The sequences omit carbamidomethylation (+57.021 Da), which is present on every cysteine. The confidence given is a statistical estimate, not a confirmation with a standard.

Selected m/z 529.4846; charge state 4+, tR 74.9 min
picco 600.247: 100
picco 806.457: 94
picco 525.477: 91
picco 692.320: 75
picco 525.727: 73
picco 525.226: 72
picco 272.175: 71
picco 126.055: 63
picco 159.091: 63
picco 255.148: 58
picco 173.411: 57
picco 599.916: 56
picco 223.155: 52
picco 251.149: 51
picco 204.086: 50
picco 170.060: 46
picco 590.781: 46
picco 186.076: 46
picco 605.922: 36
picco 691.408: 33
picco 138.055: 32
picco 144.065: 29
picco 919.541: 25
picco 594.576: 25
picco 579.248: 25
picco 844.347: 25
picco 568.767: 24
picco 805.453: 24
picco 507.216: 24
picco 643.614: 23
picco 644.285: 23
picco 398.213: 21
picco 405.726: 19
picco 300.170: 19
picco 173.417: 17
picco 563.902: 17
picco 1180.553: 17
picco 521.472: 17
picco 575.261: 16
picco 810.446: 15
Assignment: WLQDEM[Oxidation]FHSDFQHHNK - 0.90
Calculated mass: 2113.9065 Da
Precursor error: +1.3 ppm
Intensity explained: 30%
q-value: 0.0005
Protein match: Cytoskeleton-associated protein 5 (CKAP5, Q14008)
Observed mass: 2113.909 Da
Stretches of unproven order: D4-F7, H8-H13, H14-K16
Marked peaks: imm W 159.091; a2 272.175; b2 300.170; y3 398.213; precursor-NH3 4+ 525.226; precursor-NH3 4+ isotope 525.477; precursor-NH3 4+ 2nd isotope 525.727; y9 2+ 575.261; y14 3+ 605.922; y15 3+ 643.614; y13 2+ 844.347

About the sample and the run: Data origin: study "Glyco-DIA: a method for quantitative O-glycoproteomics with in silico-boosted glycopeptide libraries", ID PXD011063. Source organism: Homo sapiens. The protease used was trypsin. Mass spectrometer: Orbitrap Fusion. Fragmentation method: HCD.